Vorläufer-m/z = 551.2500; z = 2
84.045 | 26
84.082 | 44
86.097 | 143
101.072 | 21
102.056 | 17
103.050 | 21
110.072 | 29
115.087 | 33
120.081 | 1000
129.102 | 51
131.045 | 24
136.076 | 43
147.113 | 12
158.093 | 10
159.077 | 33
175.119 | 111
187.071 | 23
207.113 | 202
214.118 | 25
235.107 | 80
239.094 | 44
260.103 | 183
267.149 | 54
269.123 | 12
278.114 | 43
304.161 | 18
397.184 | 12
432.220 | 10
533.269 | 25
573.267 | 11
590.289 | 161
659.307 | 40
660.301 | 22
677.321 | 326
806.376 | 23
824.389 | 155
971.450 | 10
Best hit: [+43.0058]-SFFSGTQER
ID confidence: 0.99
PTMs: carbamylation on the N-terminus; Theoretical neutral mass: 1100.4887 Da; Error: -2.9 ppm; From protein: Integrin alpha-1 (ITGA1, P56199); Position in protein: 735-743; Observed mass: 1100.485 Da; Residues whose order the peaks leave open: none
Fragment ions: immonium E-H2O = 84.045; immonium Q = 101.072; immonium E = 102.056; a1 = 103.050; immonium F = 120.081; b1 = 131.045; y1-NH3 = 158.093; int GT = 159.077; y1 = 175.119; int FS-CO = 207.113; int FS = 235.107; b2-H2O = 260.103; b2 = 278.114; y2 = 304.161; a3 = 397.184; y3 = 432.220; y4 = 533.269; y5-NH3 = 573.267; y5 = 590.289; y6-H2O = 659.307; y6-NH3 = 660.301; y6 = 677.321; y7-H2O = 806.376; y7 = 824.389; y8 = 971.450

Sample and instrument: The sample under study is from Homo sapiens. Experimental condition: material: lung tissue; clinical group: adjacent non-tumor lung; method: label-free LC-MS/MS, Q Exactive, basic reversed-phase fractionation; fraction: bRPLC fraction 10. Digestion protease: trypsin. Fragmentation type: HCD.